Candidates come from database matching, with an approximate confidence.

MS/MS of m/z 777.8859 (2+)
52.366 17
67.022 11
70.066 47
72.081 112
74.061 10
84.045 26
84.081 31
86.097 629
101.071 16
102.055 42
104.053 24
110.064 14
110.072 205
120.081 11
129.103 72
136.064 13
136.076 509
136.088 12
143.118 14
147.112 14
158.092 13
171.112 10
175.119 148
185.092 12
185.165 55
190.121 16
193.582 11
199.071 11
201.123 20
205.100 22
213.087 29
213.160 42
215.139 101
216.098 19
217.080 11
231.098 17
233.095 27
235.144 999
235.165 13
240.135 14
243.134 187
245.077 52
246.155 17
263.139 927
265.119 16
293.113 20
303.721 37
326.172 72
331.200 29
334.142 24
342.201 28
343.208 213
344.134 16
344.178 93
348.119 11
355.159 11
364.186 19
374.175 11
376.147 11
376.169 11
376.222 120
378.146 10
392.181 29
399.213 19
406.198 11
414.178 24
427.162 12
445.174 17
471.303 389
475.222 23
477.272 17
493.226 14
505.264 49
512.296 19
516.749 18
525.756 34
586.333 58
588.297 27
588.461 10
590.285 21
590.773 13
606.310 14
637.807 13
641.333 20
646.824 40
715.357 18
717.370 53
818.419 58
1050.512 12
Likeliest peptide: YVIETMTMDKPAR
Probability: 0.99
Modified residues: none
Calculated monoisotopic mass: 1553.7582 Da
Bond coverage: 11 of 12
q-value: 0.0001
Neutral mass: 1553.757 Da
Annotated peaks: 235.144: a2; 263.139: b2; 86.097: imm(L/I); 136.076: imm(Y); 471.303: y4; 343.208: y3; 243.134: internal IE; 175.119: y1; 376.222: b3; 72.081: imm(V); 215.139: internal IE-CO; 818.419: y7; 586.333: y5; 185.165: internal VI-CO; 717.370: y6; 505.264: b4; 70.066: imm(P); 102.055: imm(E); 213.160: internal VI; 646.824: y11++; 525.756: y9++; 84.081: imm(K-NH3); 213.087: internal ET-H2O; 342.201: internal VIE; 588.297: b5-H2O; 233.095: internal TM; 84.045: imm(E-H2O); 104.053: imm(M); 334.142: internal TMT; 475.222: internal IETM; 205.100: internal TM-CO; 516.749: y9-H2O++; 477.272: a4; 231.098: internal ET; 246.155: y2; 606.310: b5; 158.092: y1-NH3; 1050.512: y9; 74.061: imm(T)

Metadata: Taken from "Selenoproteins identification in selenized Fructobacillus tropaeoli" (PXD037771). The specimen is from Fructobacillus tropaeoli. The sample: strain: CRL 2034; material: cell-free extract; medium: MRSf; time: 24 h growth; extract: size-exclusion chromatography selenium peak fraction, trypsin digest. Digestion was done with trypsin. Run on Q Exactive HF, fragmented with HCD.